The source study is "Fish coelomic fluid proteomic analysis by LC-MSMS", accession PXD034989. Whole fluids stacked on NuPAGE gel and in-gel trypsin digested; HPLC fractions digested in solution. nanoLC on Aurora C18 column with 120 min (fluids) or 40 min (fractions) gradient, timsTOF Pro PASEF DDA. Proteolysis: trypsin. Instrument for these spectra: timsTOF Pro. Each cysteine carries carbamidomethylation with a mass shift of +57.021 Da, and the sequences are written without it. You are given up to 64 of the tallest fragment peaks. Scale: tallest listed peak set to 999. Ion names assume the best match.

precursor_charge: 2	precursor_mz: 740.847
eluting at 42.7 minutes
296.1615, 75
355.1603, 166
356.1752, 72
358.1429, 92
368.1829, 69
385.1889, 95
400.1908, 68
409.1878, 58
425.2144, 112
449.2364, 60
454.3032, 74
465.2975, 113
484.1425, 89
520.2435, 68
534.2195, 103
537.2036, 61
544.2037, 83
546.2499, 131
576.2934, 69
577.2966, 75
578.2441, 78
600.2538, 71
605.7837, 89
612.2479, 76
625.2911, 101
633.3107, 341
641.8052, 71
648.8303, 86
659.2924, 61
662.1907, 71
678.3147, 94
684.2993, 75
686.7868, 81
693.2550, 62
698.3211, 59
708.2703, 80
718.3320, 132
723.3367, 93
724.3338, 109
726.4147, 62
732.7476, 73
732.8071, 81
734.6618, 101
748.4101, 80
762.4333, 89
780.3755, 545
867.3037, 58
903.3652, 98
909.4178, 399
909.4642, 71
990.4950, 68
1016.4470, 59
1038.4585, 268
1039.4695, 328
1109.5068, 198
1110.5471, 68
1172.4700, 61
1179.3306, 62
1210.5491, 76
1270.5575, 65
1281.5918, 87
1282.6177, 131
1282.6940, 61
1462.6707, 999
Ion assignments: 355.1603 is b4-NH3, 425.2144 is b5-H2O, 546.2499 is y9-H2O^2, 576.2934 is y4, 605.7837 is y10^2, 633.3107 is y5, 780.3755 is y6, 909.4178 is y7, 1016.4470 is b10-NH3, 1038.4585 is y8, 1039.4695 is y8 isotope, 1109.5068 is y9, 1210.5491 is y10, 1281.5918 is y11
Proposed peptide: QAATAEEFGQSWR
Probability: 0.99
Next best: none found
Mods: none; Molecular formula: C64H93N19O22; Calculated mass: 1479.6743 Da; Intensity explained: 37%